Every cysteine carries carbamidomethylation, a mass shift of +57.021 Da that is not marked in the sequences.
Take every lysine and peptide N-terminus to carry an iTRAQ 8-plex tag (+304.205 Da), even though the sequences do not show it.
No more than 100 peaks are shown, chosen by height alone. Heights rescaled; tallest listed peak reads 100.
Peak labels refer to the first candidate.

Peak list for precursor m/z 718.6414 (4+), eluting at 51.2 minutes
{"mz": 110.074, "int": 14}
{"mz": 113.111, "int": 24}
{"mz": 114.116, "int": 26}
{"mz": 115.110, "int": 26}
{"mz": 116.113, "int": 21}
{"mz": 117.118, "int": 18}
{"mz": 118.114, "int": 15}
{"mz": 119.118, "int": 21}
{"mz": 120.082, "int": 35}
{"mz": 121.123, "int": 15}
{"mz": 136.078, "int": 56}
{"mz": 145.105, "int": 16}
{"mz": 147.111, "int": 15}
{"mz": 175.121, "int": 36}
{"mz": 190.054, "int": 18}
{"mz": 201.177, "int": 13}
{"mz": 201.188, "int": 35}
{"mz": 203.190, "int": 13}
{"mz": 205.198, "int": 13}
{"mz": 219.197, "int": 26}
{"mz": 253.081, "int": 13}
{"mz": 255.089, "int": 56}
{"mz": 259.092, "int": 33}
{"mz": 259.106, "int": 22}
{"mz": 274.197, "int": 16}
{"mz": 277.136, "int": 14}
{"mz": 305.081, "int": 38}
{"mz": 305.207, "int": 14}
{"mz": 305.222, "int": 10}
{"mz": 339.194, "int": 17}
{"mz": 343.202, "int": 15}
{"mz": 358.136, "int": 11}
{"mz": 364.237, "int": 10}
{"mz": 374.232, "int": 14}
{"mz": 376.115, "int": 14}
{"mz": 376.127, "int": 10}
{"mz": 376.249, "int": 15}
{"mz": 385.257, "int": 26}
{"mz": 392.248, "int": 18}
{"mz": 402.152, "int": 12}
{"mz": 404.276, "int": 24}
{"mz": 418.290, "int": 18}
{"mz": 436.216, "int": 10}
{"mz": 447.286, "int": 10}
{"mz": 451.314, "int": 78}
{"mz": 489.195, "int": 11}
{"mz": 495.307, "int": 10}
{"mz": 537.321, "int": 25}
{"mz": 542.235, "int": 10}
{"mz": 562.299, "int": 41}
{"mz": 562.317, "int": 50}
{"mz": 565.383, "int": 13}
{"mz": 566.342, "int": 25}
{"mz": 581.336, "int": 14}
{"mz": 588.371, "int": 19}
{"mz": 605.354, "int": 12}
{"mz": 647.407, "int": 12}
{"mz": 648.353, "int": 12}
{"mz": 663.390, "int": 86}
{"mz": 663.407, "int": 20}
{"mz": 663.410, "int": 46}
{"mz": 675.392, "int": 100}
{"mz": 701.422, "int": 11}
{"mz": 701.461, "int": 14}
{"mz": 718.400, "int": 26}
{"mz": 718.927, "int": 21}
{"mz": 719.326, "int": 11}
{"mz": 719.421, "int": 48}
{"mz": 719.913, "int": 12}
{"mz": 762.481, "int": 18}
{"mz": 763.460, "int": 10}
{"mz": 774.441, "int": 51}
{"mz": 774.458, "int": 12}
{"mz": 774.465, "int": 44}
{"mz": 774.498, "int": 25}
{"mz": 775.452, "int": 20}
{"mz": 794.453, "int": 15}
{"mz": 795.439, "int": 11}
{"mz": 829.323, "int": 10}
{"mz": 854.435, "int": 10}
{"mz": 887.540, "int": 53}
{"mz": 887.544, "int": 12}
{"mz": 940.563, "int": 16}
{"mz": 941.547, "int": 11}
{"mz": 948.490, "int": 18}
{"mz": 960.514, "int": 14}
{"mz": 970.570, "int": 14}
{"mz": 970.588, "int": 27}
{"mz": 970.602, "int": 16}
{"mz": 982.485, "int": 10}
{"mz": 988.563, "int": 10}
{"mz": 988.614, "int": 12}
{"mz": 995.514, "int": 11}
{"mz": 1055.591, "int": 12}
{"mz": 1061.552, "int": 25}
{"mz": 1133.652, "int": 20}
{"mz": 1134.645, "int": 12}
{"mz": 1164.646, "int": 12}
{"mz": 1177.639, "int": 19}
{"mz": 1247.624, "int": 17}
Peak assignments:
451.314  y1 +K
566.342  y2 +D
663.390  y3 +P
762.481  y4 +V
495.307  y6^2+ +NI
376.249  b1 +A
447.286  b2 +A
562.317  b3 +D
675.392  b4 +L
774.465  b5 +V
887.544  b6 +I
988.614  b7 +T
970.588  b7-H2O
1133.652  b8-H2O
358.136  int ENN
136.078  immonium Y
113.111  tag reporter
114.116  tag reporter
115.110  tag reporter
116.113  tag reporter
117.118  tag reporter
118.114  tag reporter
119.118  tag reporter
First choice: AADLVITYLNSSSENNIVPDK - 99%
PTMs: only the fixed ones | Molecular formula: C112[13C]14H207N31[15N]2O42 | Theoretical neutral mass: 2870.5487 Da | Share of listed intensity explained: 33% | Bond coverage: 12 of 20

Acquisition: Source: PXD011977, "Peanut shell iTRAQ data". Species: Arachis hypogaea. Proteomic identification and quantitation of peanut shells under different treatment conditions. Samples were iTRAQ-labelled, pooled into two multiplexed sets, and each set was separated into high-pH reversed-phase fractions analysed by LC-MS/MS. Experimental condition: run type: fraction series; material: shell; extract: high-pH reversed-phase peptide fraction; itraq channels: mixed treatment conditions. The proteins had been digested by trypsin. Measured on TripleTOF 5600.